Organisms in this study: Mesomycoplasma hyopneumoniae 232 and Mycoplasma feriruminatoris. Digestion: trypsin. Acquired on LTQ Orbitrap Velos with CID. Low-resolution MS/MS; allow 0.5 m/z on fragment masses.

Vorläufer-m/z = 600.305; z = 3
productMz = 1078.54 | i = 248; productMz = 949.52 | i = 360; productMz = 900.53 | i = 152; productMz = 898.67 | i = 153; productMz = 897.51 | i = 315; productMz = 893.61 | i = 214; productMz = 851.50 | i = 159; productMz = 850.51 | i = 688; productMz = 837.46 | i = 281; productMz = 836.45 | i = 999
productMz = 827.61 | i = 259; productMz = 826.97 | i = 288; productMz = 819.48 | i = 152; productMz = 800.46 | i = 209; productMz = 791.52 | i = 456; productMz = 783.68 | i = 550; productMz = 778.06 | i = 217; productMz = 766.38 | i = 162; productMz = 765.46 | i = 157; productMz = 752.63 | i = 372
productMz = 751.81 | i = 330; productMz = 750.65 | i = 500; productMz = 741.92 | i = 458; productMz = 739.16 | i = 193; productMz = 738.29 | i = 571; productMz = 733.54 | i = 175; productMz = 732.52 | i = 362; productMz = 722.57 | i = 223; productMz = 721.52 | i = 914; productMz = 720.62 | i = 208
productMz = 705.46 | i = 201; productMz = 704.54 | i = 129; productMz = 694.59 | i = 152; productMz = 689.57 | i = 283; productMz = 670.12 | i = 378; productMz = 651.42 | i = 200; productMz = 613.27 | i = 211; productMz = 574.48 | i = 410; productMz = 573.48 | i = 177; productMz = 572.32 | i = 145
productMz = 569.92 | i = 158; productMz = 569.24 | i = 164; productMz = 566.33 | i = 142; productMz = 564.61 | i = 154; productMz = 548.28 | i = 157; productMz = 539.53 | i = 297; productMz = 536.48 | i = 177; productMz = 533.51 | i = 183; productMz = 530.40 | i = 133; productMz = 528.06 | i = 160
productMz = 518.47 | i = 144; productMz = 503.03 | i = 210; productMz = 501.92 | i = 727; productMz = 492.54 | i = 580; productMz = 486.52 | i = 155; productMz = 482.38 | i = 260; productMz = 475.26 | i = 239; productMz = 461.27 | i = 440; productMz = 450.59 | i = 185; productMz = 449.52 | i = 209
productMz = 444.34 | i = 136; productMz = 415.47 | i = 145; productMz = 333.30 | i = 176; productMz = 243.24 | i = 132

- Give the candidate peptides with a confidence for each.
  MINQDYAIEFIQVSK
Est. probability: 99%
Could also be: none in contention

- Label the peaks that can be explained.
  333.30 [y3], 444.34 [y4-NH3], 461.27 [y4], 475.26 [b8^2], 482.38 [y8^2], 574.48 [y5], 613.27 [b10^2], 670.12 [b11^2], 721.52 [y6], 722.57 [y6 13C], 765.46 [b6], 778.06 [y13^2], 783.68 [b13^2], 826.97 [b14^2], 836.45 [b7], 837.46 [b7 13C], 850.51 [y7], 851.50 [y7 13C], 949.52 [b8], 1078.54 [b9]

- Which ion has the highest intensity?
  m/z 836.45: b7, the first 7 residues (MINQDYA), charge 1+.